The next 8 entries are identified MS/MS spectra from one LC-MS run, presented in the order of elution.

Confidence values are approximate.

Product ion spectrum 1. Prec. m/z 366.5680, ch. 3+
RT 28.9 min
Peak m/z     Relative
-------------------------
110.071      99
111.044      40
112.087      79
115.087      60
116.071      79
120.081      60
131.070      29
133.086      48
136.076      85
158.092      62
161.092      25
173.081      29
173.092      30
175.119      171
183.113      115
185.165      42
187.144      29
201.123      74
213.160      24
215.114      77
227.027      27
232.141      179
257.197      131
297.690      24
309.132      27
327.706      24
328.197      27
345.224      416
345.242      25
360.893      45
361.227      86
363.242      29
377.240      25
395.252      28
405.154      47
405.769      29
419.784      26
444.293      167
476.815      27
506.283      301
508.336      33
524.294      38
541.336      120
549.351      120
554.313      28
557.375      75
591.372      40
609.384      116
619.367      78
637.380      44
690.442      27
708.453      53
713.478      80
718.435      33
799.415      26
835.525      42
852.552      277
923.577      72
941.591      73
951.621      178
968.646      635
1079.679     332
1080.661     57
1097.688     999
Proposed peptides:
1. EVRRLVIGR (confidence 0.98)
Identified fragments:
| m/z | ion |
|---|---|
| 175.119 | y1 |
| 232.141 | y2 |
| 345.224 | y3 |
| 444.293 | y4 |
| 557.375 | y5 |
| 713.478 | y6 |
| 968.646 | y8 |
| 327.706 | b5++ |
| 377.240 | b6++ |
| 923.577 | b8 |
| 158.092 | y1-NH3 |
| 215.114 | y2-NH3 |
| 328.197 | y3-NH3 |
| 852.552 | y7-NH3 |
| 951.621 | y8-NH3 |
| 524.294 | b4-NH3 |
| 637.380 | b5-NH3 |
| 201.123 | a2 |
| 360.893 | parent-NH3+++ |
| 549.351 | parent++ |
| 1097.688 | parent |
| 185.165 | LV-CO internal |
| 213.160 | LV internal |
| 112.087 | immonium R-NH3 |

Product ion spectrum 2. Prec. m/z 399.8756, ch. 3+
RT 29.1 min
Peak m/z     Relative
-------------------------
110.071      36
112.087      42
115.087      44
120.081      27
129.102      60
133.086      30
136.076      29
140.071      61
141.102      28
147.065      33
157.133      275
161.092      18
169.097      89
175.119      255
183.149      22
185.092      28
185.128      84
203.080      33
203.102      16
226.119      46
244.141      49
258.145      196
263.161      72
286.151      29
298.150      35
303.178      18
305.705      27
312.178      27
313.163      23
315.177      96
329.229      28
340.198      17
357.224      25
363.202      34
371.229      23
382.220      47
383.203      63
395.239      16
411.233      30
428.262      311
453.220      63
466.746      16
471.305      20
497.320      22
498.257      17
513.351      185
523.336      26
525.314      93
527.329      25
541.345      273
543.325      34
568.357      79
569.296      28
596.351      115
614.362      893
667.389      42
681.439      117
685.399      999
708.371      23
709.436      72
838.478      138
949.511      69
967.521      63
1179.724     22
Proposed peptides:
1. ETELRAWHR (confidence 0.90)
Identified fragments:
| m/z | ion |
|---|---|
| 175.119 | y1 |
| 312.178 | y2 |
| 498.257 | y3 |
| 569.296 | y4 |
| 363.202 | y5++ |
| 838.478 | y6 |
| 967.521 | y7 |
| 708.371 | y5-NH3 |
| 411.233 | y6-NH3++ |
| 949.511 | y7-H2O |
| 203.102 | a2 |
| 110.071 | immonium H |
| 112.087 | immonium R-NH3 |

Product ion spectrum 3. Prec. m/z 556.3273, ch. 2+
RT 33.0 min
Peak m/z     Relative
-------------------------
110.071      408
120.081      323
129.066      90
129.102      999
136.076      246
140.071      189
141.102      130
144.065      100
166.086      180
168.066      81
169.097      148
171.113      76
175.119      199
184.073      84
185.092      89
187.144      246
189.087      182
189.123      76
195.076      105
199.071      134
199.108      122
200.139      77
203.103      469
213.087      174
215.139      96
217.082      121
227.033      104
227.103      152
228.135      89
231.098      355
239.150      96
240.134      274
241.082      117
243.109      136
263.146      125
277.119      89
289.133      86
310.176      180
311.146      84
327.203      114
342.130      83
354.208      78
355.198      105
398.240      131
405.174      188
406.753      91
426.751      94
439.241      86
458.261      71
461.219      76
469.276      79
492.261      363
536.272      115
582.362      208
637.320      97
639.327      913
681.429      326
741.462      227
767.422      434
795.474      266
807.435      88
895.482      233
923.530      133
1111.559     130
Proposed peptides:
1. APTKALVNQVA (confidence 0.90)
Identified fragments:
| m/z | ion |
|---|---|
| 189.123 | y2 |
| 169.097 | b2 |
| 398.240 | b4 |
| 469.276 | b5 |
| 582.362 | b6 |
| 681.429 | b7 |
| 795.474 | b8 |
| 923.530 | b9 |
| 171.113 | y2-H2O |
| 141.102 | a2 |
Probably mixed in: DTQKFSVMR, charge 2, m/z 556.28; its peaks: y1 175.119, b2 217.082, y4 492.261, y5 639.327, y6 767.422, y7 895.482

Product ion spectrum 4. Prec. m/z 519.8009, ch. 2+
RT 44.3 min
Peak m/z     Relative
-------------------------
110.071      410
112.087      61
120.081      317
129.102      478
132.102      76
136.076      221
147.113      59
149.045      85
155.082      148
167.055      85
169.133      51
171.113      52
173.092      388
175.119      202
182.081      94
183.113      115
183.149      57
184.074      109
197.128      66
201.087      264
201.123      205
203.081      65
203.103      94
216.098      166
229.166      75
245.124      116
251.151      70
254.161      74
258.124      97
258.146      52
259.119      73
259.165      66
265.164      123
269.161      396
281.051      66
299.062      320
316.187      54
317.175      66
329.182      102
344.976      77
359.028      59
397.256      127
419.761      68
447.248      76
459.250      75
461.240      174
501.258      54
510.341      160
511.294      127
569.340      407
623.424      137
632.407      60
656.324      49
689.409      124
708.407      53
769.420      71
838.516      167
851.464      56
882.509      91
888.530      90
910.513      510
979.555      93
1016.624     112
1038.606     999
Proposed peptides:
1. AESQILKHL (confidence 0.99)
Identified fragments:
| m/z | ion |
|---|---|
| 132.102 | y1 |
| 269.161 | y2 |
| 397.256 | y3 |
| 510.341 | y4 |
| 623.424 | y5 |
| 838.516 | y7 |
| 419.761 | y7++ |
| 201.087 | b2 |
| 251.151 | y2-H2O |
| 173.092 | a2 |
| 329.182 | SQI internal |
| 110.071 | immonium H |

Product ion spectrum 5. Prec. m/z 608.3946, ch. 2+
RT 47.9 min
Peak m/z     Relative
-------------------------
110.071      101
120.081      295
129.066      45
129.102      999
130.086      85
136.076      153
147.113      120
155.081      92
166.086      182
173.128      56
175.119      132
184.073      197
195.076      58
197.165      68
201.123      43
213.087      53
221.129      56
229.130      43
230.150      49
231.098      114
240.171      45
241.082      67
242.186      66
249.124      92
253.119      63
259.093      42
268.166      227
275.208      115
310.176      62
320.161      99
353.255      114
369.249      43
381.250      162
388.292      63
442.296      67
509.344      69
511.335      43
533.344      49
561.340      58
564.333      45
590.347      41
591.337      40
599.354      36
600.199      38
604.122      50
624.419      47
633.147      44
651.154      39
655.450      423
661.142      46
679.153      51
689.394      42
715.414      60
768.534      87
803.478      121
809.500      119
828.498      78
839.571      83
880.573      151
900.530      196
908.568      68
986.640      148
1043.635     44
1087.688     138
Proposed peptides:
1. KTFALPGIIKK (confidence 0.99)
Identified fragments:
| m/z | ion |
|---|---|
| 147.113 | y1 |
| 275.208 | y2 |
| 388.292 | y3 |
| 655.450 | y6 |
| 768.534 | y7 |
| 839.571 | y8 |
| 986.640 | y9 |
| 1087.688 | y10 |
| 230.150 | b2 |
| 561.340 | b5 |
| 715.414 | b7 |
| 828.498 | b8 |
| 129.102 | y1-H2O |
| 130.086 | y1-NH3 |
| 533.344 | a5 |
| 268.166 | LPG internal |
| 320.161 | TFA internal |
| 381.250 | LPGI internal |
| 509.344 | PGIIK internal |
| 120.081 | immonium F |

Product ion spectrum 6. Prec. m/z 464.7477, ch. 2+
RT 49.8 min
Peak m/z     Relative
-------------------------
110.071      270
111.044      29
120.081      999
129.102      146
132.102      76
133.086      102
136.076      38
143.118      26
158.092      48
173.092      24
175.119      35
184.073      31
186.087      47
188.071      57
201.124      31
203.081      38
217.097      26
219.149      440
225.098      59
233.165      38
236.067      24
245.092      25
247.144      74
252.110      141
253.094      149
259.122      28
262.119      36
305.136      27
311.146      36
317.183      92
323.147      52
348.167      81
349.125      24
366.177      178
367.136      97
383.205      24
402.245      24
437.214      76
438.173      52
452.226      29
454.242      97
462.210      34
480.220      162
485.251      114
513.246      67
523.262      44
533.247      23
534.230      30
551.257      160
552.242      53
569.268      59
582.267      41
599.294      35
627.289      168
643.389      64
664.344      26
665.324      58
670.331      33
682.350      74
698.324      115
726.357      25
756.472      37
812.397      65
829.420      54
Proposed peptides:
1. VFLDHNAL (confidence 0.99)
Identified fragments:
| m/z | ion |
|---|---|
| 132.102 | y1 |
| 317.183 | y3 |
| 454.242 | y4 |
| 569.268 | y5 |
| 682.350 | y6 |
| 829.420 | y7 |
| 247.144 | b2 |
| 726.357 | b6 |
| 437.214 | y4-NH3 |
| 551.257 | y5-H2O |
| 552.242 | y5-NH3 |
| 664.344 | y6-H2O |
| 665.324 | y6-NH3 |
| 812.397 | y7-NH3 |
| 219.149 | a2 |
| 158.092 | NA-CO internal |
| 186.087 | NA internal |
| 225.098 | DH-CO internal |
| 252.110 | HN internal |
| 253.094 | DH internal |
| 323.147 | HNA internal |
| 366.177 | LDH internal |
| 367.136 | DHN internal |
| 438.173 | DHNA internal |
| 480.220 | LDHN internal |
| 513.246 | FLDH internal |
| 110.071 | immonium H |
| 120.081 | immonium F |

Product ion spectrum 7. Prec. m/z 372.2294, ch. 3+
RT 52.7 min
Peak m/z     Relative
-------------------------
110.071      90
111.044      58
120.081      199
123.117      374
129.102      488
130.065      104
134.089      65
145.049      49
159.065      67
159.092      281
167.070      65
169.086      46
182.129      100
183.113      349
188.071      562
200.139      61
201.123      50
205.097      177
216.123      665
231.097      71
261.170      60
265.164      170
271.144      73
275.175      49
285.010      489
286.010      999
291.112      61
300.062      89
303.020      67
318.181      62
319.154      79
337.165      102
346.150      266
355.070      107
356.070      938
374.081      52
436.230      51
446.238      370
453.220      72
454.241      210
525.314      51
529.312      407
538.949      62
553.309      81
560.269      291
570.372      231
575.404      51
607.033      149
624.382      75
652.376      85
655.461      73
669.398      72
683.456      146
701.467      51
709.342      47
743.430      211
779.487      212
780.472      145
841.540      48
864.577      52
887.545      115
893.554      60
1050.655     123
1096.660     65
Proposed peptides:
1. QVSRVVKLW (confidence 0.90)
Identified fragments:
| m/z | ion |
|---|---|
| 205.097 | y1 |
| 318.181 | y2 |
| 887.545 | y7 |
| 669.398 | b6 |
| 454.241 | b4-NH3 |
| 553.309 | b5-NH3 |
| 652.376 | b6-NH3 |
| 779.487 | b7-H2O |
| 780.472 | b7-NH3 |
| 893.554 | b8-NH3 |
| 200.139 | a2 |
| 159.092 | immonium W |

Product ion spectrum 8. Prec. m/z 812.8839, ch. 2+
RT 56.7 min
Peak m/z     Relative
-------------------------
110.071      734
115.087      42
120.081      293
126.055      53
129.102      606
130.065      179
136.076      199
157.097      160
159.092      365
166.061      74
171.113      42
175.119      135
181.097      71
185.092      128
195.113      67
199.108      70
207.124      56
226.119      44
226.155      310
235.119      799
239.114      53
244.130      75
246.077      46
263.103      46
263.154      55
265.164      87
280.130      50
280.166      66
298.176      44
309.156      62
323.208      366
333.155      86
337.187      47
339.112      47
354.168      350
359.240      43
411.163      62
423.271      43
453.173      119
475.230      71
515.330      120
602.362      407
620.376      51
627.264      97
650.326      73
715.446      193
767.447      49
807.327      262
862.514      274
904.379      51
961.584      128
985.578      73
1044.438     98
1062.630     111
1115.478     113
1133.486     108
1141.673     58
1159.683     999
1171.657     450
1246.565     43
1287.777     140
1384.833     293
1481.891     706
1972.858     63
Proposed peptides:
1. AEHDPEQPASAIVNF (confidence 0.90)
Identified fragments:
| m/z | ion |
|---|---|
| 280.130 | y2 |
| 453.173 | b4 |
| 807.327 | b7 |
| 904.379 | b8 |
| 1133.486 | b11 |
| 1246.565 | b12 |
| 263.103 | y2-NH3 |
| 1044.438 | b10-H2O |
| 1115.478 | b11-H2O |
| 110.071 | immonium H |
| 120.081 | immonium F |

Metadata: The sample analysed here came from Homo sapiens. Frozen tumor tissue homogenized in CHAPS lysis buffer; MHC I complexes immunoprecipitated with W6/32 antibody beads, acid-eluted, peptides desalted on C18 stage tips; label-free nanoLC-MS/MS (C18, positive mode) on Q Exactive HF or Orbitrap Exploris 480. Sample details: material: lung tumor tissue; clinical group: non-small cell lung carcinoma; extract: MHC class I immunoprecipitation (W6/32), eluted peptides. Digestion protocol: none (no protease).